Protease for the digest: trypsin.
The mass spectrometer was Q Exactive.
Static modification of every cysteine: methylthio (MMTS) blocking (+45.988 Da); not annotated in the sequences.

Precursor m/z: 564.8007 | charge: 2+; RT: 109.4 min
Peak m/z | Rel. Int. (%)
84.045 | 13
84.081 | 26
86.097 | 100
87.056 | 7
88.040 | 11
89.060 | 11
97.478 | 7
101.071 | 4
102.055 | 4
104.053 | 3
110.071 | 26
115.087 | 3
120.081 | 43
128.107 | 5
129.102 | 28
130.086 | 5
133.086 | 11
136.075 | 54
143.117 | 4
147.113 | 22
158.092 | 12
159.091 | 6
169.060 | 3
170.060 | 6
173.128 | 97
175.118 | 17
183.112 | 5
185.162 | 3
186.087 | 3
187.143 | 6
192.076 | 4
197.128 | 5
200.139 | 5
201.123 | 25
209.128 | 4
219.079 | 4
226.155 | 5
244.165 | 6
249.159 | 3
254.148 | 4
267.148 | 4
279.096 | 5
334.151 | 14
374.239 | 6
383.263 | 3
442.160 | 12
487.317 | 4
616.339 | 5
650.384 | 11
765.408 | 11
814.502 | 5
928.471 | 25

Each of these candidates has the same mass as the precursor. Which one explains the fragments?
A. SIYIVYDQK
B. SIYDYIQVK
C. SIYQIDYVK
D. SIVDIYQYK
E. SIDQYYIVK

The answer is B, SIYDYIQVK.

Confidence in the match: 0.99
Peak annotations:
ion	m/z
y_1	147.11
y_3	374.24
y_4	487.32
y_4^2	244.17
y_5	650.38
y_6	765.41
y_7	928.47
b_2	201.12
y_1-H2O	129.10
y_1-NH3	130.09
b_2-H2O	183.11
a_2	173.13
internal-YD	279.10
internal-YDY	442.16
Imm-Q-NH3	84.05
Imm-K-NH3	84.08
Imm-L/I	86.10
Imm-D	88.04
Imm-Q	101.07
Imm-Y	136.08